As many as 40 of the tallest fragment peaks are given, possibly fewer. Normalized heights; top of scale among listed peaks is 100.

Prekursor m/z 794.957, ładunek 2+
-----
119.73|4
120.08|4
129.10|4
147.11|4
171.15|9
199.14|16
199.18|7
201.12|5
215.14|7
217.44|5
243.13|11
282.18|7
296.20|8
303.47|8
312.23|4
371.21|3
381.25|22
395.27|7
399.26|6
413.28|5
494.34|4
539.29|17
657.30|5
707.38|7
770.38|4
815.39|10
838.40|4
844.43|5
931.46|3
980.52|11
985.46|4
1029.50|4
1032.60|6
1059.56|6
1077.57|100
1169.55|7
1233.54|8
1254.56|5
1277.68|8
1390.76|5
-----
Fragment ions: 129.10 = y1-18, 147.11 = y1, 171.15 = a2, 199.14 = b2, 201.12 = internal-LS, 312.23 = b3, 371.21 = y3, 381.25 = b4-18, 399.26 = b4, 413.28 = internal-VLSL, 494.34 = b5-18, 539.29 = y10(2+), 657.30 = y6, 770.38 = y7, 980.52 = y9, 1059.56 = y10-18, 1077.57 = y10, 1277.68 = y12, 1390.76 = y13
Top candidate: VVLSLPPIINGDHSK
Posterior probability: 0.99
Molecular formula: C72H121N19O21; Calculated mass: 1587.8984 Da; Bond coverage: 9 of 14; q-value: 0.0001; From protein: Phenylalanine--tRNA ligase beta subunit (beta-PheRS, Q9VCA5); Taxon: Drosophila melanogaster; Neutral mass: 1587.899 Da; Residues whose order the peaks leave open: P7-I8, N10-D12, H13-S14

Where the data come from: The sample analysed here came from Drosophila melanogaster. The study examines how synthetic foldamers that mimic double-stranded DNA affect the chromatin-bound proteome, with a focus on interference with the origin recognition complex. Drosophila cells were grown with 10 µM foldamer or without foldamer for 48 h, then separated into subcellular fractions for proteomic comparison. Conditions of this sample: material: cultured cells; medium: Schneider's Drosophila medium; time: 48 h. Proteins were cut into peptides with trypsin. Precursors were fragmented using HCD; instrument: Q Exactive HF.